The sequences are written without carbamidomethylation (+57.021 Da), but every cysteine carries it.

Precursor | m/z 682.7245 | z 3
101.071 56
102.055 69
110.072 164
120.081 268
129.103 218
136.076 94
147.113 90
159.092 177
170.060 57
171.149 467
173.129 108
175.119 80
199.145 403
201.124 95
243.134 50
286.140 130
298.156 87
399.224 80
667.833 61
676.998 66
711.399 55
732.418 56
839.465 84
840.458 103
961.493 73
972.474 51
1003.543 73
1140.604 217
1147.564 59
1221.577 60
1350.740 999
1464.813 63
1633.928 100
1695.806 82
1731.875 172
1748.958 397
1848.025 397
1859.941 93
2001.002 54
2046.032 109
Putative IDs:
* VVVN(deam)GLIPIHEDASLLISR | good, 85%
* something else | speculative, 15%
Formula: C92H156N24O28 | Monoisotopic mass: 2045.1521 Da | Mass error: -0.2 ppm | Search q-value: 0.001 | Organism: Gallus gallus
What each peak is: 102.055 -> imm E, 110.072 -> imm H, 171.149 -> a2, 173.129 -> int. SL-CO, 175.119 -> y1, 199.145 -> b2, 201.124 -> int. SL, 286.140 -> int. N(deam)GL, 399.224 -> int. N(deam)GLI, 732.418 -> y13++, 1003.543 -> y9, 1140.604 -> y10, 1350.740 -> y12, 1633.928 -> y15, 1748.958 -> y16, 1848.025 -> y17

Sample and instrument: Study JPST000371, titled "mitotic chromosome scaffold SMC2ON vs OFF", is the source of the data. Organism(s): Gallus gallus. Recorded for this sample: material: mitotic chromosome scaffold; silac mix: SMC2 on versus SMC2 off. The digesting enzyme was trypsin. What were the spectra measured on? LTQ Orbitrap Velos.